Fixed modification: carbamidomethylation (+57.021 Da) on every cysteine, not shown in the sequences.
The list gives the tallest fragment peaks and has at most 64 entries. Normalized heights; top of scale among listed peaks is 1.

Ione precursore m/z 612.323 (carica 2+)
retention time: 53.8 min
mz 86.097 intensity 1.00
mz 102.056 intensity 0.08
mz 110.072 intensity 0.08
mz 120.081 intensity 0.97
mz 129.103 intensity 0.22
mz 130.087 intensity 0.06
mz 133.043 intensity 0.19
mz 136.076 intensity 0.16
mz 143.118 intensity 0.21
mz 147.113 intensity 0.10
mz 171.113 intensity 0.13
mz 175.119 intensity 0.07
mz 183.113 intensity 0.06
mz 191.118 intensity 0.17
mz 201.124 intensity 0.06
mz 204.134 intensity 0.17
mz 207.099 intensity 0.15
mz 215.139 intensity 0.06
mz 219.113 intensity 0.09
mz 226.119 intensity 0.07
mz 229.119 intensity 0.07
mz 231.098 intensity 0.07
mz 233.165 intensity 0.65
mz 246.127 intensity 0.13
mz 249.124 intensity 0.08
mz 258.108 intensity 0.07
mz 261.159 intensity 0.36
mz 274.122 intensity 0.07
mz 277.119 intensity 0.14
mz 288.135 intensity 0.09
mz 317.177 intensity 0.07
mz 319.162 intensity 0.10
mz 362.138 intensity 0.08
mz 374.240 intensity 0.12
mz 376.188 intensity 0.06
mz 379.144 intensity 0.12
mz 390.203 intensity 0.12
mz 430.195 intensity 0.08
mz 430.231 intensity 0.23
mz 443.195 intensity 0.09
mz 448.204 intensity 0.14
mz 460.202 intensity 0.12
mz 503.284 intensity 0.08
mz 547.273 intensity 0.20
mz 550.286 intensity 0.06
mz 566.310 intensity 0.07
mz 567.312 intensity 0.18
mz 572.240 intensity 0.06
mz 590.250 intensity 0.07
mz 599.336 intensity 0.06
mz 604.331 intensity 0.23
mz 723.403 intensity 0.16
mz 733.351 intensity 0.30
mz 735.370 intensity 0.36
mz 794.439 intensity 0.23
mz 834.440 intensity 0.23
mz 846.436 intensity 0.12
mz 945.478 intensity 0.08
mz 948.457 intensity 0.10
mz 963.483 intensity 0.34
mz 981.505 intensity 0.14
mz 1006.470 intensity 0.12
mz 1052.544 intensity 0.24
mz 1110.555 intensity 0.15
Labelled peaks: Imm-L/I = 86.097, Imm-F = 120.081, a2 = 233.165, b2 = 261.159, y6 = 735.370, b8 = 963.483, y5 = 604.331, y7 = 834.440, y1-H2O = 129.103, y9 = 1110.555, int. FE = 277.119, y3 = 374.240, b3 = 390.203, y1 = 147.113, int. MTE = 362.138, y4 = 503.284, int. FE-CO = 249.124, Imm-E = 102.056, b8-H2O = 945.478, int. TE = 231.098, int. EV = 229.119, y1-NH3 = 130.087, int. EV-CO = 201.124, int. FEV = 376.188
Assignment: IFEVMTEINK 99%
Formula: C55H90N12O17S; Backbone bonds with an ion: 9 of 9; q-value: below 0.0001; Protein: DUF1667 domain-containing protein (FUT82_04430, A0A0B7GXR5); Precursor neutral mass: 1222.631 Da
Looks chimeric with: FACLWVEDGK (2+), giving y2 = 204.134, b2 = 219.113, y3 = 319.162, b3 = 379.144, y4 = 448.204, y5 = 547.273, y6 = 733.351, y7 = 846.436, y8 = 1006.470

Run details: Experimental condition: organism: Treponema phagedenis; material: cell pellet. The protease here was trypsin. The experiment used Q Exactive as its mass spectrometer.